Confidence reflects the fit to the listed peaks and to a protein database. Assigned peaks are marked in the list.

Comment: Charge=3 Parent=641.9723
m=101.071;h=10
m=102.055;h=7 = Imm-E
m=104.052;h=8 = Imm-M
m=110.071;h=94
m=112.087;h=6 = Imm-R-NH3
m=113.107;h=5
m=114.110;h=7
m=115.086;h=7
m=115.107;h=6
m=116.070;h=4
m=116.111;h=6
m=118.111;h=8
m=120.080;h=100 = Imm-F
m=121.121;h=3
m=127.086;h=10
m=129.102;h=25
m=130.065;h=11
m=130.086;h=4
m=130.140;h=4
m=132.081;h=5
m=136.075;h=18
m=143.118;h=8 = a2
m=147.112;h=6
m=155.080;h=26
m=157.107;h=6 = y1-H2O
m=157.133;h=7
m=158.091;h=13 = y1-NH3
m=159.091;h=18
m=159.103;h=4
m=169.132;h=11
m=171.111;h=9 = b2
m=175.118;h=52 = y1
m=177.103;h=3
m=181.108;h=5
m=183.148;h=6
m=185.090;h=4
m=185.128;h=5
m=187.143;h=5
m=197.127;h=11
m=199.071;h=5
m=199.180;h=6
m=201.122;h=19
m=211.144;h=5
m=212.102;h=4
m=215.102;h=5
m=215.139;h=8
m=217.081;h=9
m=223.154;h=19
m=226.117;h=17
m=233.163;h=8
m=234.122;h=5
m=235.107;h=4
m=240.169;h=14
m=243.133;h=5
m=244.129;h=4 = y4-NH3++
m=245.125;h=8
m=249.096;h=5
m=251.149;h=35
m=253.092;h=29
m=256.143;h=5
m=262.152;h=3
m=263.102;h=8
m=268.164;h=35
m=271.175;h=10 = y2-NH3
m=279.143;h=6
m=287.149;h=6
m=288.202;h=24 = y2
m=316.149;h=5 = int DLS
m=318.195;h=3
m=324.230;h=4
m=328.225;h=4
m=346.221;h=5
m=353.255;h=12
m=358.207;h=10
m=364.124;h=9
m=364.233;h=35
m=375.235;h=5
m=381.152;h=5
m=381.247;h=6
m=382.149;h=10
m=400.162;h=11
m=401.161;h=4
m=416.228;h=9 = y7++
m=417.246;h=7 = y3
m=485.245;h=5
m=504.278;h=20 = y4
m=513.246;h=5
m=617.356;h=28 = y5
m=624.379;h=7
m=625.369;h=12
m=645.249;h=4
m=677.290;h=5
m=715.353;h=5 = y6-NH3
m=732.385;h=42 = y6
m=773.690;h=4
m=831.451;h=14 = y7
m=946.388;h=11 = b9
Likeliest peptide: LGMDKNDDGFVDLSELR, high
Modified residues: none
Molecular formula: C81H130N22O30S
Matched intensity: 33%
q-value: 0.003
Cleavage: one end was not made by the enzyme
Order not shown by the fragments: L1-G2, M3-G9

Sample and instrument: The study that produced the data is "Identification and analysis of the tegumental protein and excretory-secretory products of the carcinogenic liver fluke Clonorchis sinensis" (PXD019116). The study covers Rattus norvegicus and Clonorchis sinensis. Proteolysis: trypsin. The spectra were recorded on LTQ Orbitrap Elite.